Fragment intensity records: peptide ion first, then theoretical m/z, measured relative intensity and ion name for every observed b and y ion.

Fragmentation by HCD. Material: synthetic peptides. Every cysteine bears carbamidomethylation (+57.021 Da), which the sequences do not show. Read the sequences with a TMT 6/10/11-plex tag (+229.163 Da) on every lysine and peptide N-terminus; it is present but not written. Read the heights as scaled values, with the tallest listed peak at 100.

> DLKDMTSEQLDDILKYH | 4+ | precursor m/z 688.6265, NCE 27
156.077 100 y1
319.140 68 y2
338.703 24 y3++
345.197 9 b1
395.245 47 y4++
408.273 6 b3++
451.787 80 y5++
458.281 2 b2
465.787 52 b4++
509.300 45 y6++
531.307 16 b5++
566.814 9 y7++
581.831 26 b6++
623.356 4 y8++
625.347 18 b7++
676.398 29 y3
687.385 2 y9++
753.897 40 b9++
789.482 18 y4
795.422 1 y11++
803.103 4 y16+++
810.439 9 b10++
811.789 73 b15+++
845.946 2 y12++
866.143 79 b16+++
867.953 23 b11++
902.566 1 y5
911.466 7 y13++
925.466 70 b12++
968.980 1 y14++
982.008 17 b13++
1017.593 3 y6
1038.550 6 b14++
1132.620 4 y7

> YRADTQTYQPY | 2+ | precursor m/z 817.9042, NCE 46
182.081 31 y1
279.134 100 y2
393.234 42 b1
482.756 33 b6++
549.335 24 b2
620.372 15 b3
735.399 98 b4
836.446 38 b5
964.505 27 b6
1065.553 11 b7

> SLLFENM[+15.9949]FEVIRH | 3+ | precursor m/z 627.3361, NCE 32
156.077 100 y1
312.178 21 y2
317.202 3 b1
400.724 3 y6++
425.262 23 y3
430.286 15 b2
474.242 8 y7++
524.330 35 y4
531.263 7 y8++
543.370 69 b3
653.373 48 y5
690.439 48 b4
800.441 46 y6
819.481 42 b5
862.966 20 b12++
933.524 24 b6
947.477 5 y7
1080.560 7 b7

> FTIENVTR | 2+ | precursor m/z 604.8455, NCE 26
175.119 100 y1
276.167 11 y2
375.235 5 y3
377.239 50 b1
478.286 20 b2
489.278 78 y4
591.370 29 b3
618.321 14 y5
720.413 86 b4
731.405 21 y6
832.452 68 y7
834.456 65 b5
933.524 57 b6
1034.572 56 b7

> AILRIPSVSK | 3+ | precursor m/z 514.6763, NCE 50
301.207 85 b1
342.242 20 b4++
376.276 22 y1
414.291 100 b2
463.308 47 y2
490.826 2 b7++
508.327 4 y7++
527.375 40 b3
562.376 15 y3
621.411 2 y9++
649.408 23 y4
683.477 4 b4
746.461 26 y5
796.561 2 b5
859.545 3 y6
893.613 1 b6

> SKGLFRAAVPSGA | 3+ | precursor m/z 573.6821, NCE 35
147.076 36 y2
234.108 18 y3
317.202 5 b1
331.161 100 y4
337.734 8 b2++
422.786 10 b4++
430.230 3 y5
496.321 46 b5++
609.890 8 b7++
645.408 72 b8++
694.943 85 b9++
701.922 8 y12++
743.469 5 b10++
786.985 23 b11++
815.496 10 b12++
875.473 3 y9
988.557 3 y10
1045.579 5 y11

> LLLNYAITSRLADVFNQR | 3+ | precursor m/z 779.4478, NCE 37
175.119 26 y1
303.178 6 y2
343.254 31 b1
417.220 4 y3
456.338 27 b2
564.289 10 y4
569.422 13 b3
603.323 3 y10++
663.357 85 y5
683.465 38 b4
687.919 13 b10++
710.389 3 y12++
744.461 3 b11++
745.907 4 y13++
778.384 8 y6
827.439 5 y14++
837.493 100 b13++
846.529 20 b5
849.421 13 y7
884.460 12 y15++
887.027 18 b14++
917.566 24 b6
941.003 16 y16++
960.561 11 b15++
962.505 13 y8
997.545 24 y17++
1017.583 10 b16++
1030.650 8 b7
1081.612 8 b17++